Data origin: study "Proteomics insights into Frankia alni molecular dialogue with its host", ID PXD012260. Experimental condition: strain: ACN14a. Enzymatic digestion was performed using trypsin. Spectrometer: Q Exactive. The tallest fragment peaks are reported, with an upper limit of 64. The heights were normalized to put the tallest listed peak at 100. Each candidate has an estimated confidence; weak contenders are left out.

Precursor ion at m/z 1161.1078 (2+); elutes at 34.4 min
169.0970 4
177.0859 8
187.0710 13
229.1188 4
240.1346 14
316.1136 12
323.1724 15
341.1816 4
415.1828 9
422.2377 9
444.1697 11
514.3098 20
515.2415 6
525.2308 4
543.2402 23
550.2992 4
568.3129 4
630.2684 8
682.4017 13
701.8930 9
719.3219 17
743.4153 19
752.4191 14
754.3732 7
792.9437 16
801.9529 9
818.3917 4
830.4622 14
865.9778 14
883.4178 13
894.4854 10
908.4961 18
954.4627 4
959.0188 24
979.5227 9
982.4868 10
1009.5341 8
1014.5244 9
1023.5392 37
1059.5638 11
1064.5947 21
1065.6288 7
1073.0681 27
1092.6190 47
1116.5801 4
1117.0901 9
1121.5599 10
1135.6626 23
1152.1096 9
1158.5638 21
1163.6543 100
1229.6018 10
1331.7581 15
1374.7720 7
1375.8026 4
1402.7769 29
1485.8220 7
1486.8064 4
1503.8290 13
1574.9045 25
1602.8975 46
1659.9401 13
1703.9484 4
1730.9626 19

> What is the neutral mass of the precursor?
Using (m/z − 1.00728) × 2, the mass is 2320.201 Da.

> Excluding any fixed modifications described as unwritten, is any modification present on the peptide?
No, none.

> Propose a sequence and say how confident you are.
#1 SAAKRPAPEAIAPAATVGAGEEVSA (very high, 99%)

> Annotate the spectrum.
169.10	int. PA
177.09	y2
187.07	int. GE
229.12	int. EV
240.13	int. APA
316.11	int. GEE
341.18	b4-NH3
415.18	int. GEEV
514.31	b5
682.40	b7
701.89	b15(2+)
719.32	y8
743.42	b16-H2O(2+)
752.42	b16(2+)
792.94	b17-H2O(2+)
801.95	b17(2+)
818.39	y9
830.46	b18(2+)
865.98	b19(2+)
894.49	b20(2+)
908.50	b9
959.02	b21(2+)
979.52	b10
1014.52	b22-H2O(2+)
1023.54	b22(2+)
1073.07	b23(2+)
1092.62	b11
1116.58	b24(2+)
1117.09	b24(2+) 13C
1135.66	a12
1152.11	precursor-H2O(2+)
1158.56	y13
1163.65	b12
1229.60	y14
1331.76	b14
1402.78	b15
1485.82	b16-H2O
1486.81	b16-NH3
1503.83	b16
1574.90	a17
1602.90	b17
1730.96	b19